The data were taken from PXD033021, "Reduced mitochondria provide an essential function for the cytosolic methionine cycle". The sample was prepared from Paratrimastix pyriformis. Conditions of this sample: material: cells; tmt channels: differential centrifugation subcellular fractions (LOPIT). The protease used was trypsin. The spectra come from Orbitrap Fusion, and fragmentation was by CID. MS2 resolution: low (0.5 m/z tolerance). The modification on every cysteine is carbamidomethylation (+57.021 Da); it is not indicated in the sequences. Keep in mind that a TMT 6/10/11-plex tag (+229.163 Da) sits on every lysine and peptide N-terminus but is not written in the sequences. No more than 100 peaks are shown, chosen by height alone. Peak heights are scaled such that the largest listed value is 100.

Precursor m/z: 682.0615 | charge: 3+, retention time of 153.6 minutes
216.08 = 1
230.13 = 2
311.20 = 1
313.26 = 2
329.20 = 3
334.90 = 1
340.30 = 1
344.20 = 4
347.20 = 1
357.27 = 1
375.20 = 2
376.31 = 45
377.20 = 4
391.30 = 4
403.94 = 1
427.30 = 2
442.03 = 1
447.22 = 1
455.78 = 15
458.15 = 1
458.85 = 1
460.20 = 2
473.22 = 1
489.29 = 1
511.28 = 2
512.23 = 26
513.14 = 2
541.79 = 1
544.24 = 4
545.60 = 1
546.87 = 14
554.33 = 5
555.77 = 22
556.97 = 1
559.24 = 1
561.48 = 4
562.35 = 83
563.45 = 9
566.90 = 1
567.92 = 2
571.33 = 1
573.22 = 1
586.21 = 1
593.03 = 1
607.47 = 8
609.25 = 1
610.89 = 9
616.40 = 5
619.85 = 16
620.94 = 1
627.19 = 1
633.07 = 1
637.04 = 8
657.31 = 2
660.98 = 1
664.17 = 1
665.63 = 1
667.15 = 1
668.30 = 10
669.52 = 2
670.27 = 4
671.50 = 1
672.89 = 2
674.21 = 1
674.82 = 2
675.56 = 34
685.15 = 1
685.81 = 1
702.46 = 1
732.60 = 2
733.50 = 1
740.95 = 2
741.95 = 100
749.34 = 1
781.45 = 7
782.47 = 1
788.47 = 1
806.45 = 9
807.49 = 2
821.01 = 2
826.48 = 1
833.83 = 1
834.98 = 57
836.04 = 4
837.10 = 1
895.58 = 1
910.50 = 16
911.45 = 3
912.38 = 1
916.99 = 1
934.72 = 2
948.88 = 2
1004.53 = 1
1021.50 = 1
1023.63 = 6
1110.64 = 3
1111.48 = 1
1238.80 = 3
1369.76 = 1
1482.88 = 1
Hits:
#1 NPLNLELSQMLWK (99%)
Organism: Paratrimastix pyriformis
Precursor neutral mass: 2043.163 Da
Order not shown by the fragments: P2-L3
Fragment matches: 741.95 = b11^2+, 562.35 = y2, 834.98 = b12^2+, 376.31 = y1, 675.56 = y3, 512.23 = b7^2+, 555.77 = b8^2+, 910.50 = b6, 619.85 = b9^2+, 455.78 = b6^2+, 546.87 = b8-H2O^2+, 668.30 = b4, 806.45 = y4, 563.45 = y2 13C, 610.89 = b9-H2O^2+, 781.45 = b5, 1023.63 = b7, 554.33 = b3, 391.30 = b5^2+, 544.24 = y2-H2O, 344.20 = b1, 377.20 = y1 13C, 1238.80 = b9, 1110.64 = b8, 911.45 = b6 13C, 511.28 = y6^2+, 807.49 = y4 13C, 782.47 = b5 13C, 1111.48 = b8 13C